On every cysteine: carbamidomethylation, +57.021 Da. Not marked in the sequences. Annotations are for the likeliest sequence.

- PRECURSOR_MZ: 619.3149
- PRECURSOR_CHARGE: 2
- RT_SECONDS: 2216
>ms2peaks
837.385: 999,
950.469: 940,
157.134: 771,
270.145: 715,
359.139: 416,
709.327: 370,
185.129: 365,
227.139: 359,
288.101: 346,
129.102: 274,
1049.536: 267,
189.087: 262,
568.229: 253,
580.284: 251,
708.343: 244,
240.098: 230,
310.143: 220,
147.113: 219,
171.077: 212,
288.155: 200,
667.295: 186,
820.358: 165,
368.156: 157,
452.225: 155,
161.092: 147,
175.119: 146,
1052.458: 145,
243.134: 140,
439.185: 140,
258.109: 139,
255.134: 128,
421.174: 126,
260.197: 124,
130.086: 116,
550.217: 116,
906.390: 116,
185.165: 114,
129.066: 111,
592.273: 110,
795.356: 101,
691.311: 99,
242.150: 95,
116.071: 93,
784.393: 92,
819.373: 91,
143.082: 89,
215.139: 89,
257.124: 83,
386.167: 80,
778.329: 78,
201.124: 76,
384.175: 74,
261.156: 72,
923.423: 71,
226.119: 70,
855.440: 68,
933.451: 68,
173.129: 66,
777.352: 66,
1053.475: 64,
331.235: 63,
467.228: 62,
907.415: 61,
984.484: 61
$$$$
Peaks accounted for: y1+ = 175.119; y3+ = 452.225; y4+ = 580.284; y5+ = 709.327; y6+ = 837.385; y7+ = 950.469; y8+ = 1049.536; b2+ = 189.087; b3+ = 288.155; y6-NH3+ = 820.358; y7-NH3+ = 933.451; y7-NH3++ = 467.228; b2-H2O+ = 171.077; b3-H2O+ = 270.145; a2+ = 161.092; QQ[Deamidated]Q internal = 386.167; Q[Deamidated]QY internal = 421.174
Putative peptide: STVLQQ[Deamidated]QYNR
P(correct): 80%
Next best: STVLQ[Deamidated]QQYNR 15%
These differ only in where the modification sits.
Observed mass: 1236.615 Da

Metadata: The sample analysed here came from Homo sapiens. Recorded for this sample: clinical group: histologically normal; time: adult; material: platelets; extract: SDS-PAGE gel protein fractionation; method: gel fractionation, LTQ Orbitrap Elite; fraction: 01. Proteolytic enzyme: trypsin. Tandem mass spectra were obtained by HCD.